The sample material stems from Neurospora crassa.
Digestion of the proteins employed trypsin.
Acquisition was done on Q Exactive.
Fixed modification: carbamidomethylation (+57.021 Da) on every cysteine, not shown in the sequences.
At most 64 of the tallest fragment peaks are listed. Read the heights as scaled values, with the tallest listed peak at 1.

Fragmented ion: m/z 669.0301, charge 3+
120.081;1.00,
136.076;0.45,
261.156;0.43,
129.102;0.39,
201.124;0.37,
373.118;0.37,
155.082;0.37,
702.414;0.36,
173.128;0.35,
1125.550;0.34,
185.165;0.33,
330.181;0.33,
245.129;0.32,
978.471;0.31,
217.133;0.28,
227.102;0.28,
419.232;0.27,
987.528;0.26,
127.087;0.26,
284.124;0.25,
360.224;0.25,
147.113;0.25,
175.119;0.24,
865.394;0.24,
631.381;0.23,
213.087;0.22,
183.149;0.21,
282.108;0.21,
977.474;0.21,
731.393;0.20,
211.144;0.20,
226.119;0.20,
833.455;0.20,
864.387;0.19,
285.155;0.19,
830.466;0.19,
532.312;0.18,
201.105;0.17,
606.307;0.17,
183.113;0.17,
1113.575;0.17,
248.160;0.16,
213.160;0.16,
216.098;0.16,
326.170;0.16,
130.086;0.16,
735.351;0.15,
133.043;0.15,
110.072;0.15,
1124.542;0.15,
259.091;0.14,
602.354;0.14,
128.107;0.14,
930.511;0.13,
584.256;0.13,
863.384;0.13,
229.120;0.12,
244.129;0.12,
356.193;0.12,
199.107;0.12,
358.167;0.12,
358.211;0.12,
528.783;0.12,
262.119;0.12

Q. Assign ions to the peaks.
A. 129.102 [y1-18]; 130.086 [y1-17]; 136.076 [imm. Y]; 147.113 [y1]; 185.165 [a2]; 201.124 [y4-17^2]; 213.160 [b2]; 248.160 [y2]; 285.155 [AVN internal]; 356.193 [AVNA internal]; 532.312 [y5]; 631.381 [y6]; 702.414 [y7]; 833.455 [y8]; 930.511 [y9]; 987.528 [y10]

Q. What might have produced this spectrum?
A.
* IVSQYSNLLGPMAVNAVTK (0.99)

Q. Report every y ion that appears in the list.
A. y1, y2, y5, y6, y7, y8, y9 and y10.

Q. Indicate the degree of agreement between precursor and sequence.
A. The calculated m/z is 669.0311, so the error is -1.5 ppm.

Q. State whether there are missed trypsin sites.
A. None were missed.

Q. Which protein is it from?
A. T-complex protein 1 subunit delta (NCU02839, Q7RV38), residues 167 to 185.